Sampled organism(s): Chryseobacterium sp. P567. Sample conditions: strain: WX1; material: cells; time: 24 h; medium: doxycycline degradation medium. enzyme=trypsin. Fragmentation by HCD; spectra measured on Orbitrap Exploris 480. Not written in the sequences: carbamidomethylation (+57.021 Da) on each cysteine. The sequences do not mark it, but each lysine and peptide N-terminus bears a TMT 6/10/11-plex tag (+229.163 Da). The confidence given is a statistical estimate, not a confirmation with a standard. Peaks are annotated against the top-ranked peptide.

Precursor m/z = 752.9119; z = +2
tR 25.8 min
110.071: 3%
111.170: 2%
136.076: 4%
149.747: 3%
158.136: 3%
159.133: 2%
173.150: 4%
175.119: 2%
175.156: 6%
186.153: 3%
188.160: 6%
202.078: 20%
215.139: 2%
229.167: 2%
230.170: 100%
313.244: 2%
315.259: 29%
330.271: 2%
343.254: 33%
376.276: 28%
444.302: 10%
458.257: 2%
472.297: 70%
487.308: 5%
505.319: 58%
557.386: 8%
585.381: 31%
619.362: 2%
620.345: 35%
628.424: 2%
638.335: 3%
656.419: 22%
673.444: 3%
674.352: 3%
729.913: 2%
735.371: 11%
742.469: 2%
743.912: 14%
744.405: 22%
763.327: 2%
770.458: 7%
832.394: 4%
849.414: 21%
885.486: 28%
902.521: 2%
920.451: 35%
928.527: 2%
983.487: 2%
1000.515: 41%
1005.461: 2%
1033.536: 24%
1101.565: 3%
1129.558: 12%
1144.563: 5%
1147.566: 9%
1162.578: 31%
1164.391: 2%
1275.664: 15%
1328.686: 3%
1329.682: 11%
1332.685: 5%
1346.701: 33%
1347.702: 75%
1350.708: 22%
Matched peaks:
ion	m/z
whole tag	230.170
b(2)	472.297
y(2)	505.319
b(7)	1000.515
y(6)	920.451
y(3)	620.345
b(1)	343.254
y(8)	1162.578
b(3)	585.381
a(1)	315.259
y(1)	376.276
b(6)	885.486
y(7)	1033.536
b(4)	656.419
precursor-NH3++	744.405
y(5)	849.414
precursor-H2O++	743.912
b(8)	1129.558
y(4)	735.371
a(2)	444.302
a(3)	557.386
b(5)	770.458
y(8)-H2O	1144.563
y(2)-H2O	487.308
y(5)-NH3	832.394
a(8)	1101.565
b(7)-NH3	983.487
a(5)	742.469
a(4)	628.424
Assignment: IEIANDDEK - 0.90
Theoretical neutral mass: 1503.8186 Da
Error: -6.2 ppm
Protein: Peptide chain release factor 2 (prfB, A0A5R9PND7)
Neutral mass: 1503.809 Da